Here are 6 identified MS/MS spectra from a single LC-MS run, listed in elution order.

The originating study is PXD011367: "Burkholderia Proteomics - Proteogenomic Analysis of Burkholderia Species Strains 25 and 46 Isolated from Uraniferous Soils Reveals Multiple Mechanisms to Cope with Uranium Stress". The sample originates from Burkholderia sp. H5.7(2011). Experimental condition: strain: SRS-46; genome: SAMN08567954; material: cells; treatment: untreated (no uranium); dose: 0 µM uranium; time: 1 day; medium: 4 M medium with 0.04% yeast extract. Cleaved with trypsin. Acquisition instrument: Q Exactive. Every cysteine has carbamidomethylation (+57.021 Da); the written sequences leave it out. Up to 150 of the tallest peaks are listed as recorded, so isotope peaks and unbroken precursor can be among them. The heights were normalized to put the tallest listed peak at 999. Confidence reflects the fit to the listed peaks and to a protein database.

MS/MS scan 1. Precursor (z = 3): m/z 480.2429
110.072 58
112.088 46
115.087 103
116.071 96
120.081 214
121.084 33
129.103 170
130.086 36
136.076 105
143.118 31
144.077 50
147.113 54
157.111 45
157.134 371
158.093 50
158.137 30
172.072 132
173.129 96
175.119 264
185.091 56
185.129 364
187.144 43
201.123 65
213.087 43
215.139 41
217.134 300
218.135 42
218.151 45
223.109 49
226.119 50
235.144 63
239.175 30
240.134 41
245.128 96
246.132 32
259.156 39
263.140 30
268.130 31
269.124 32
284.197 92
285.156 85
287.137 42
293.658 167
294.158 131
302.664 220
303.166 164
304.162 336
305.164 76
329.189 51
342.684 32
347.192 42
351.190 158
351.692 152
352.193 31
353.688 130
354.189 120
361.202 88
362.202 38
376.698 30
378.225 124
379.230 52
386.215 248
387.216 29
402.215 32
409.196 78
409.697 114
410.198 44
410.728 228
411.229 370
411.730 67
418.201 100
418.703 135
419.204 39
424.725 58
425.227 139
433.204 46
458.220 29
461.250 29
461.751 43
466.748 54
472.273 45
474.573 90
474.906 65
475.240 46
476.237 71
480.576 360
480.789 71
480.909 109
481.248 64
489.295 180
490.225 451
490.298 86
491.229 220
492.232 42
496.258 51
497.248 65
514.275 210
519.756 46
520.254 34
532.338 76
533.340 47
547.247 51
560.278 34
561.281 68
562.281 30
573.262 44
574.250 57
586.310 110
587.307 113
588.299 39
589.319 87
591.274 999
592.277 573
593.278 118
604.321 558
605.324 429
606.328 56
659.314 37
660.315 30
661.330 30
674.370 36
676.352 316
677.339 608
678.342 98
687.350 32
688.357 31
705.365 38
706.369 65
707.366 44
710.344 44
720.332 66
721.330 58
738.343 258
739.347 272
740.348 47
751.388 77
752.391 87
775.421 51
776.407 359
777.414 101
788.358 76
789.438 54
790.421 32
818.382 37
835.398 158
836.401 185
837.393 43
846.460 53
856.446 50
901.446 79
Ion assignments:
- y1 +R, 175.119
- y2 +E, 304.162
- y3 +E, 433.204
- y4 +G, 490.225
- y5 +T, 591.274
- y6 +F, 738.343
- y7 +P, 835.398
- y7^2, 418.201
- b3 +RFG, 361.202
- b4 +K, 489.295
- b5 +D, 604.321
- b5^2, 302.664
- b6^2 +P, 351.190
- b7^2 +F, 424.725
- y1-NH3, 158.093
- y2-NH3, 287.137
- y5-H2O, 573.262
- y5-NH3, 574.250
- y6-H2O, 720.332
- y7-H2O^2, 409.196
- b2-NH3^2, 144.077
- b4-NH3, 472.273
- b5-H2O, 586.310
- b5-H2O^2, 293.658
- R-NH3 immonium, 112.088
- F immonium, 120.081
- F immonium isotope, 121.084
- b5-H2O^2 isotope, 294.158
- b5^2 isotope, 303.166
- y2 isotope, 305.164
- b3 isotope, 362.202
- b4 isotope, 490.298
- y4 isotope, 491.229
- y4 2nd isotope, 492.232
- y5 isotope, 592.277
- y5 2nd isotope, 593.278
- b5 isotope, 605.324
- b5 2nd isotope, 606.328
- y6-H2O isotope, 721.330
Best match: RFGKDPFTGEER, secure, 99%
Formula: C63H95N19O20 | Error: +4.7 ppm | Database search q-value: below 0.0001 | Measured neutral mass: 1437.707 Da
Probably co-isolated: NGLSLEEAK, charge 2, m/z 480.75; its peaks: y1 147.113, b2 172.072, y2 218.151, b3 285.156, y3 347.192, y4 476.237, y5 589.319, y6 676.352, y7 789.438, y8 846.460

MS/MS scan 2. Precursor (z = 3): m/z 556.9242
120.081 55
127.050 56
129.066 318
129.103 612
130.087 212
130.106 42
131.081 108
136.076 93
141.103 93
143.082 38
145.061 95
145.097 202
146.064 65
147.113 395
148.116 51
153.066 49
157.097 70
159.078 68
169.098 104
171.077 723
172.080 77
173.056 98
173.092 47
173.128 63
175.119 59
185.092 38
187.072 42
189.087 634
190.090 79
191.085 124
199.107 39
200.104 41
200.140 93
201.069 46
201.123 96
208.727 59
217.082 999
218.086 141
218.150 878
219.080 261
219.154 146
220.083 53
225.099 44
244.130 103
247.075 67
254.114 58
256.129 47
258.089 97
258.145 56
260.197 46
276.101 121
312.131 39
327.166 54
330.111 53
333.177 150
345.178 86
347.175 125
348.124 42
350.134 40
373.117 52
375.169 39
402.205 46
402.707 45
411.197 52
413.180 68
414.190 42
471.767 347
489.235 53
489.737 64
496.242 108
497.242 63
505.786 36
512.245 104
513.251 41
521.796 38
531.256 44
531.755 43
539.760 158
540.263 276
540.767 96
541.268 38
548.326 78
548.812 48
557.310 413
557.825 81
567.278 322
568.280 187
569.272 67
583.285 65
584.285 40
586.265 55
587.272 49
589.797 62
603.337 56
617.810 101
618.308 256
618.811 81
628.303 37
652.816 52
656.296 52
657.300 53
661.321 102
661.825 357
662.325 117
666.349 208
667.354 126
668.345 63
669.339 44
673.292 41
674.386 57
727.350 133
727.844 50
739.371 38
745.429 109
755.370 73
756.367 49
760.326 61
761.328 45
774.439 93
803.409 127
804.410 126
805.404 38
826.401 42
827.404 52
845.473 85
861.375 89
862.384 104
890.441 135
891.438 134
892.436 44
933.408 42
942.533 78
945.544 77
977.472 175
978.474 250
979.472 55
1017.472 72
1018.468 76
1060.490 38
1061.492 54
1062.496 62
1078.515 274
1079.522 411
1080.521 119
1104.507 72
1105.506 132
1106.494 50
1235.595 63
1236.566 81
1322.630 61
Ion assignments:
- y1 +K, 147.113
- y2 +A, 218.150
- y3 +D, 333.177
- y4 +Y, 496.242
- y5 +A, 567.278
- y6 +V, 666.349
- y7 +H, 803.409
- y7^2, 402.205
- y1-H2O, 129.103
- y1-NH3, 130.087
- y2-H2O, 200.140
- y2-NH3, 201.123
- Y immonium, 136.076
- y1-H2O isotope, 130.106
- y1 isotope, 148.116
- y2 isotope, 219.154
- y7^2 isotope, 402.707
- y4 isotope, 497.242
- y5 isotope, 568.280
- y6 isotope, 667.354
- y7 isotope, 804.410
Best match: SDM[Oxidation]AGVTSTHVAYDAK, probable, 90%
Formula: C69H109N19O27S | Error: +2.8 ppm | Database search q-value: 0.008 | Measured neutral mass: 1667.751 Da

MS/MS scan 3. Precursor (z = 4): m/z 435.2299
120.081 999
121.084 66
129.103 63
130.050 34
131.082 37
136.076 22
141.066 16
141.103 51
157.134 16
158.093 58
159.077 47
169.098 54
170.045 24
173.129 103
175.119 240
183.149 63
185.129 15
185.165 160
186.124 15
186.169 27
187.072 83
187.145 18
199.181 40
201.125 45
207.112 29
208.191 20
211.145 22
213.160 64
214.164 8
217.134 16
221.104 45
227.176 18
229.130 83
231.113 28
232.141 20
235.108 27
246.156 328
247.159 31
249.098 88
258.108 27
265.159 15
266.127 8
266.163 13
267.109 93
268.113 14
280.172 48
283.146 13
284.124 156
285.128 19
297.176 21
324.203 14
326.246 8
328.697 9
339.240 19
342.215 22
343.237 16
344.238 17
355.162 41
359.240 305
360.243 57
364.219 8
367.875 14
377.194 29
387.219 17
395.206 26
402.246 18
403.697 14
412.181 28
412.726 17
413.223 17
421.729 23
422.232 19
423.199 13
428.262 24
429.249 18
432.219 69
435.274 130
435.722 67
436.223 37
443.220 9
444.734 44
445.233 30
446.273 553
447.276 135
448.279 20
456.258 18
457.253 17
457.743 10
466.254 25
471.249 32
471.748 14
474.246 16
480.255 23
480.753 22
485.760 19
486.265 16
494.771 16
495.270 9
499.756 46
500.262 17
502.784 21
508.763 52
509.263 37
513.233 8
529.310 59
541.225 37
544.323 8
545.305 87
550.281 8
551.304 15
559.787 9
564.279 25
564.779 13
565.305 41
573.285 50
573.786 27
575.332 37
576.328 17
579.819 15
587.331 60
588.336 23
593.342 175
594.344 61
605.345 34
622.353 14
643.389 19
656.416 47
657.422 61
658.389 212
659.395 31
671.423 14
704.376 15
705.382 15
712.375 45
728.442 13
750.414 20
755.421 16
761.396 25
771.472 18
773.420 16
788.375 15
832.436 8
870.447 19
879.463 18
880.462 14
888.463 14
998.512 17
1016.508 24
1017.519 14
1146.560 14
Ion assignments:
- y1 +R, 175.119
- y2 +A, 246.156
- y3 +L, 359.240
- y4 +S, 446.273
- y5 +F, 593.342
- y5^2, 297.176
- b2 +EH, 267.109
- b3 +K, 395.206
- b5 +PL, 605.345
- b7^2 +PA, 387.219
- b8 +D, 888.463
- b8^2, 444.734
- b9^2 +A, 480.255
- b10 +G, 1016.508
- b10^2, 508.763
- b11^2 +E, 573.285
- y1-NH3, 158.093
- y2-NH3, 229.130
- y3-NH3, 342.215
- y4-H2O, 428.262
- y4-NH3, 429.249
- y5-H2O, 575.332
- y6-H2O, 704.376
- y7-H2O, 761.396
- y8-H2O, 832.436
- b2-H2O, 249.098
- b3-H2O, 377.194
- b4-H2O, 474.246
- b5-H2O, 587.331
- b7-H2O, 755.421
- b8-H2O, 870.447
- b9-H2O^2, 471.249
- b10-H2O, 998.512
- b10-H2O^2, 499.756
- b11-H2O^2, 564.279
- internal PA-CO, 141.103
- internal LA-CO, 157.134
- internal AD-CO, 159.077
- internal PA, 169.098
- internal SL-CO, 173.129
- internal PL-CO, 183.149
- internal LA, 185.129
- internal AD, 187.072
- internal SL, 201.125
- internal FS-CO, 207.112
- internal PL, 211.145
- internal FS, 235.108
- internal ADA, 258.108
- internal HK, 266.163
- internal PAD, 284.124
- internal KPL, 339.240
- internal PADA, 355.162
- internal PADAG, 412.181
- internal PADAGE, 541.225
- F immonium, 120.081
- F immonium isotope, 121.084
- y2 isotope, 247.159
- b2 isotope, 268.113
- internal PAD isotope, 285.128
- y3 isotope, 360.243
- b8^2 isotope, 445.233
- y4 isotope, 447.276
- y4 2nd isotope, 448.279
- b9-H2O^2 isotope, 471.748
- b9^2 isotope, 480.753
- b10-H2O^2 isotope, 500.262
- b10^2 isotope, 509.263
- b11-H2O^2 isotope, 564.779
- b11^2 isotope, 573.786
- b5-H2O isotope, 588.336
- y5 isotope, 594.344
- b10 isotope, 1017.519
Best match: EHKPLPADAGEFSLAR, secure, 99%
Formula: C77H120N22O24 | Error: +3.4 ppm | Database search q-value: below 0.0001 | Measured neutral mass: 1736.890 Da
Probably co-isolated: VILLAEGR, charge 2, m/z 435.77; its peaks: b2 213.160, y2 232.141, b3 326.246, y4 432.219, y5 545.305, y6 658.389, y7 771.472

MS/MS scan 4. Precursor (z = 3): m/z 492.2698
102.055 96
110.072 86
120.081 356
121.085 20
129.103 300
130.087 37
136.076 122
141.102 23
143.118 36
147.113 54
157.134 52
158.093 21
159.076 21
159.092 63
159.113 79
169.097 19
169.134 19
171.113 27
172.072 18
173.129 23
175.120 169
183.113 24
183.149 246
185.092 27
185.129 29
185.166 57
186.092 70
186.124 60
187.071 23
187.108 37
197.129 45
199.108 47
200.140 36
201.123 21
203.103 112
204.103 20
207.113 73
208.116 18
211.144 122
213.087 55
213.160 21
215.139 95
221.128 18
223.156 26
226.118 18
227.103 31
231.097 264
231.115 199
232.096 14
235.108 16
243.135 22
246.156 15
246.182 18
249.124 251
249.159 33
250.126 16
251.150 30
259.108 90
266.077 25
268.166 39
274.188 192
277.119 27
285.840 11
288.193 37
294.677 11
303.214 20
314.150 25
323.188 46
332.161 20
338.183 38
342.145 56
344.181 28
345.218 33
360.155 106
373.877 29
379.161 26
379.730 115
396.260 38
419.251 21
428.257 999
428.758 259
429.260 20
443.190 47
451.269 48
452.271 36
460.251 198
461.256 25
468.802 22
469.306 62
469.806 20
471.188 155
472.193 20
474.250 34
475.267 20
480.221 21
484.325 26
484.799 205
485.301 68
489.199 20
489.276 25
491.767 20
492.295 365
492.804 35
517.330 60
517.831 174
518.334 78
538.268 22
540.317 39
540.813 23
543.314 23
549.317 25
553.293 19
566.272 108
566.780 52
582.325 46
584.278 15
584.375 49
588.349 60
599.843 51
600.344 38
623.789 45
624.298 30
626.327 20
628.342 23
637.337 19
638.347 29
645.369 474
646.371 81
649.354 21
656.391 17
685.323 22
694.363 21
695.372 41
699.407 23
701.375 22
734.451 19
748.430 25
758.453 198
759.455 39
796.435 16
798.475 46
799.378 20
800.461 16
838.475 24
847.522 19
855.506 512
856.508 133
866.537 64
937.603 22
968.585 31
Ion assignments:
- y1 +R, 175.120
- y2 +V, 274.188
- y4 +GE, 460.251
- y5 +K, 588.349
- y5^2, 294.677
- y6 +G, 645.369
- y6^2, 323.188
- y7 +L, 758.453
- y7^2, 379.730
- y8 +P, 855.506
- y8^2, 428.257
- y9 +I, 968.585
- y9^2, 484.799
- y10^2 +E, 549.317
- y11^2 +T, 599.843
- b2 +EF, 277.119
- y1-NH3, 158.093
- y6-NH3, 628.342
- y8-NH3, 838.475
- y8-H2O^2, 419.251
- y10-H2O^2, 540.317
- b2-H2O, 259.108
- b3-H2O, 360.155
- b4-H2O, 489.199
- a1, 102.055
- a2, 249.124
- internal LG-CO, 143.118
- internal GE-CO, 159.076
- internal LG, 171.113
- internal IP-CO, 183.149
- internal GK, 186.124
- internal GE, 187.071
- internal TE-CO, 203.103
- internal IP, 211.144
- internal TE-H2O, 213.087
- internal EI-CO, 215.139
- internal TE, 231.097
- internal EI, 243.135
- internal PLG, 268.166
- internal TEI, 344.181
- internal PLGK, 396.260
- internal PLGKGE, 582.325
- F immonium, 120.081
- F immonium isotope, 121.085
- a2 isotope, 250.126
- y8^2 isotope, 428.758
- y8^2 2nd isotope, 429.260
- y4 isotope, 461.256
- y9^2 isotope, 485.301
- y11^2 isotope, 600.344
- y6 isotope, 646.371
- y7 isotope, 759.455
- y8 isotope, 856.508
Best match: EFTEIPLGKGEVR, secure, 99%
Formula: C66H107N17O21 | Error: +3.3 ppm | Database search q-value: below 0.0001 | Measured neutral mass: 1473.788 Da

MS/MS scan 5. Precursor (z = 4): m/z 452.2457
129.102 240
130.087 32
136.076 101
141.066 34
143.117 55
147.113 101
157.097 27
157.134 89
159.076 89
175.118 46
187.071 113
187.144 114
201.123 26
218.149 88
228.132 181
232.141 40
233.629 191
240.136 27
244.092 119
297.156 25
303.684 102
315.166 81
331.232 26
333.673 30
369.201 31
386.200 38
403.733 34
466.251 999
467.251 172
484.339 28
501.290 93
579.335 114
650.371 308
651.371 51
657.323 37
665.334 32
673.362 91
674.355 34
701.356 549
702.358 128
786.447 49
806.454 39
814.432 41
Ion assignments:
- y1 +R, 175.118
- y2 +G, 232.141
- y3 +H, 369.201
- y4 +P, 466.251
- y4^2, 233.629
- y5 +I, 579.335
- y6 +A, 650.371
- y8 +GV, 806.454
- y8^2, 403.733
- b7, 701.356
- b8 +L, 814.432
- a7, 673.362
- a8, 786.447
- internal GV-CO, 129.102
- internal TG-H2O, 141.066
- internal GV, 157.097
- internal TG, 159.076
- internal GE, 187.071
- internal GLG, 228.132
- internal GEG, 244.092
- y4 isotope, 467.251
- y6 isotope, 651.371
- b7 isotope, 702.358
Best match: ERLGSTGLGEGVAIPHGR, secure, 99%
Formula: C76H128N26O25 | Error: -0.4 ppm | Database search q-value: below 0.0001 | Measured neutral mass: 1804.954 Da

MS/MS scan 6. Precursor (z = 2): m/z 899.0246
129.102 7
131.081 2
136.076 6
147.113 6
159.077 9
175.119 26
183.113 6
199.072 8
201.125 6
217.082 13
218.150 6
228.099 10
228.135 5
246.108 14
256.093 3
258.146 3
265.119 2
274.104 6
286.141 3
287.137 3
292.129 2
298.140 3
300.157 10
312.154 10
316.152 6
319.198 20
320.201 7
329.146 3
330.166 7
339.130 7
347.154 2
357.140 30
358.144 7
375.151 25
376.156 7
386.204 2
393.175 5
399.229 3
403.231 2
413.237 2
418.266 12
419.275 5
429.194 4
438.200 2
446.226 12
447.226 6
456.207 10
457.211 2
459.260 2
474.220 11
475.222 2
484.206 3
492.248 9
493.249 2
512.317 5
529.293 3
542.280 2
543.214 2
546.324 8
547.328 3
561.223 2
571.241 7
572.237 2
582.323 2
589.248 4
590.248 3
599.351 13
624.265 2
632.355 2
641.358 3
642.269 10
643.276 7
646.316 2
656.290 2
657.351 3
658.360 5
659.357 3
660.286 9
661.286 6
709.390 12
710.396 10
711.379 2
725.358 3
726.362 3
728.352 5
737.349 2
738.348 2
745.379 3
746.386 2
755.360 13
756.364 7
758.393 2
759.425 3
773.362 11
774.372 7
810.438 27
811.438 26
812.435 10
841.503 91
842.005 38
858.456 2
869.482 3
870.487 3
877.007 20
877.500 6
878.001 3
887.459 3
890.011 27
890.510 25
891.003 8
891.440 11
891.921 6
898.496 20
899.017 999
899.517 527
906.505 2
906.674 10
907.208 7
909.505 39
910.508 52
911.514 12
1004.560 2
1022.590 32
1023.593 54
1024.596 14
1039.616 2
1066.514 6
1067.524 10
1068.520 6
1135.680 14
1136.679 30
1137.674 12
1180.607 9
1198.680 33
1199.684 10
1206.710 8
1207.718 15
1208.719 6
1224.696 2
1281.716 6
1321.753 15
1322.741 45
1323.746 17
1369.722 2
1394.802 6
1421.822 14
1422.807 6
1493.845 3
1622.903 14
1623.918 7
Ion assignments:
- y1 +R, 175.119
- y3 +VE, 403.231
- y11, 1198.680
- y15^2, 841.503
- b2 +DT, 217.082
- b3 +L, 330.166
- b5 +LR, 599.351
- b11, 1224.696
- b12 +G, 1281.716
- b12^2, 641.358
- b13 +I, 1394.802
- b15 +VE, 1622.903
- y2-NH3, 287.137
- y3-NH3, 386.204
- b2-H2O, 199.072
- b3-H2O, 312.154
- b5-NH3, 582.323
- b12-H2O^2, 632.355
- p-H2O^2, 890.011
- p^2, 899.017
- internal SGI, 258.146
- y15^2 isotope, 842.005
- p-H2O^2 isotope, 890.510
- p^2 isotope, 899.517
- y11 isotope, 1199.684
- b15 isotope, 1623.918
Best match: DTLLRPLQTVSGIVER, secure, 99%
Formula: C78H137N23O25 | Error: +10.6 ppm | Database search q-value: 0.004 | Measured neutral mass: 1796.035 Da